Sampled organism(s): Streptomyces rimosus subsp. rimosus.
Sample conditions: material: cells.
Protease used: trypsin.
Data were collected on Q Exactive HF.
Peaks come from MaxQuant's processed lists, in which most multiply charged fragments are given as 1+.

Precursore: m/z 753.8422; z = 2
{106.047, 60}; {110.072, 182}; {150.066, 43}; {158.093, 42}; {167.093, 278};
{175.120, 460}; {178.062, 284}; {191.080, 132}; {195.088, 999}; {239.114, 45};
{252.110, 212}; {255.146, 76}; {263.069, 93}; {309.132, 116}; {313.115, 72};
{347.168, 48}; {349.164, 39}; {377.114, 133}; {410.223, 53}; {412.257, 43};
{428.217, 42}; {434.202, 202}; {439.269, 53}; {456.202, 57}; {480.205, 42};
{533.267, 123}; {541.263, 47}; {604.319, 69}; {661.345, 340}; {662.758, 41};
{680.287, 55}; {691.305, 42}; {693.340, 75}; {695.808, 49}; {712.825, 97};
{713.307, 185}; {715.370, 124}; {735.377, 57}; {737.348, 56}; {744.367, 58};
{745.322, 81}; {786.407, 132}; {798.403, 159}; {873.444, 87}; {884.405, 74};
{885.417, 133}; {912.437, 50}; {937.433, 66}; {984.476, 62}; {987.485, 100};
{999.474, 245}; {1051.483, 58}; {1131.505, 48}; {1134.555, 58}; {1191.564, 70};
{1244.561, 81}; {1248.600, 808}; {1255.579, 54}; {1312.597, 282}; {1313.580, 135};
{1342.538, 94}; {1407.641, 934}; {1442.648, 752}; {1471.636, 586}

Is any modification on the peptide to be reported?
Yes, the peptide carries oxidation on M9.

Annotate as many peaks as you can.
- 347.168: y3
- 434.202: y4
- 533.267: y5
- 1051.483: y10
- 1255.579: y12
- 1312.597: y13
- 195.088: b2
- 252.110: b3
- 309.132: b4
- 456.202: b5
- 873.444: y9-CH4SO
- 987.485: y10-CH4SO
- 1134.555: y11-CH4SO
- 1248.600: y13-CH4SO
- 167.093: a2
- 110.072: immonium H

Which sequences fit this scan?
GHGGFNSAM[Oxidation]VVSGRD
Posterior probability: 99%

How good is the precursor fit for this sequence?
Since the calculated m/z is 753.8413, the error works out to +1.1 ppm.